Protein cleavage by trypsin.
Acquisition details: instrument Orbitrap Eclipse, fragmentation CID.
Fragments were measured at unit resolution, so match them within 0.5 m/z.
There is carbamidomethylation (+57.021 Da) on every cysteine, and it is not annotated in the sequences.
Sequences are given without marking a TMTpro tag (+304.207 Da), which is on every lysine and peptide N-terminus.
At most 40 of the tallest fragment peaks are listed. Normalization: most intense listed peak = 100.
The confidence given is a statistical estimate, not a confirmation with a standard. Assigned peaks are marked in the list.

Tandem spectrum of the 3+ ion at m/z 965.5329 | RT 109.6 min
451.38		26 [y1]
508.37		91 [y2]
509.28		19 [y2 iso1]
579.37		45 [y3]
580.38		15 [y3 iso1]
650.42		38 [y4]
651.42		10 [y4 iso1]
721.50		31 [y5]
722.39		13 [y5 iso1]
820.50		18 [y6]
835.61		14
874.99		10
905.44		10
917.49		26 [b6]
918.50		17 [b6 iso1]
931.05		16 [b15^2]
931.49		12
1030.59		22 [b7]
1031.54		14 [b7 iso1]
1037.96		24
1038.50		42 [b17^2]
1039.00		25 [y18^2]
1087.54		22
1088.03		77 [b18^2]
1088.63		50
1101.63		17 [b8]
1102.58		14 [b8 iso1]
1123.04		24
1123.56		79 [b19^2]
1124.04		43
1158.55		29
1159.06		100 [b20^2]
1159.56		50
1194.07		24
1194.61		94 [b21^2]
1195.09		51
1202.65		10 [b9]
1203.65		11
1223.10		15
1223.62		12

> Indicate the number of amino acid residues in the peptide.
The peptide has 23 residues.

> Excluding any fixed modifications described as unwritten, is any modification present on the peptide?
No, none.

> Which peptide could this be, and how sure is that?
#1 EEALAVLATSDDDLLDVVAAAGK (99%)

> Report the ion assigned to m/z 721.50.
The peak at m/z 721.50 is the ion y5, which here means the last 5 residues (AAAGK), charge 1+.

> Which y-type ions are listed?
y1, y2, y3, y4, y5, y6 and y18.

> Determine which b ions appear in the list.
b6, b7, b8, b9, b15, b17, b18, b19, b20 and b21.